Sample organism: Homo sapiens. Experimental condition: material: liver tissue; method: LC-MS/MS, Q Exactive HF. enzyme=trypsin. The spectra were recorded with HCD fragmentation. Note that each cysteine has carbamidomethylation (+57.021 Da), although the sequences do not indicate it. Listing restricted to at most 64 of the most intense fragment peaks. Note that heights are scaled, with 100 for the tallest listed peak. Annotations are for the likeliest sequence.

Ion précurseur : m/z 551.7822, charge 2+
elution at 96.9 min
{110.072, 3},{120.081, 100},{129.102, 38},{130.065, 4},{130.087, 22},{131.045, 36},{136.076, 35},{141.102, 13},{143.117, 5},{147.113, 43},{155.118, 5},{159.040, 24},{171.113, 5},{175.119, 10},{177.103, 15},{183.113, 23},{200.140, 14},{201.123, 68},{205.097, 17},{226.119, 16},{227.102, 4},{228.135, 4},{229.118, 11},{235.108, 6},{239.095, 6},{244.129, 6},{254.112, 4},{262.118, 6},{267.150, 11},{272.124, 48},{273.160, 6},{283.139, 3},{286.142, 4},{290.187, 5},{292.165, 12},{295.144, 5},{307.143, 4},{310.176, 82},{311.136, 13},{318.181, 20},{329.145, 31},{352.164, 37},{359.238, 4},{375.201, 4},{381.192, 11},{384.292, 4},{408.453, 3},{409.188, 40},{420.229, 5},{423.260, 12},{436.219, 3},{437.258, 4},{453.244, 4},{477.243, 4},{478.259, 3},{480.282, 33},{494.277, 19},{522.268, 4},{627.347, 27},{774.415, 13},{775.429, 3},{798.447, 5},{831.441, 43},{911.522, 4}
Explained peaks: immonium F (120.081), y2 (310.176), b2 (272.124), y7 (831.441), y1 (147.113), int. GFFG (409.188), y1-H2O (129.102), int. GFF (352.164), a1 (131.045), immonium Y (136.076), y4 (480.282), b3 (329.145), y5 (627.347), b1 (159.040), y1-NH3 (130.087), int. LGF (318.181), int. GF (205.097), int. GF-CO (177.103), b3-H2O (311.136), y6 (774.415), y3 (423.260), y2-H2O (292.165), int. FF-CO (267.150), a2 (244.129), int. FF (295.144), int. LG-CO (143.117), int. LG (171.113), b2-H2O (254.112)
Peptide call: [+43.0058]-DLGFFGIYK (0.99)
Error: +0.3 ppm; Intensity explained: 72%; Protein: Electrogenic aspartate/glutamate antiporter SLC25A13, mitochondrial (SLC25A13, Q9UJS0); Precursor neutral mass: 1101.550 Da; Residues the ladder does not order: none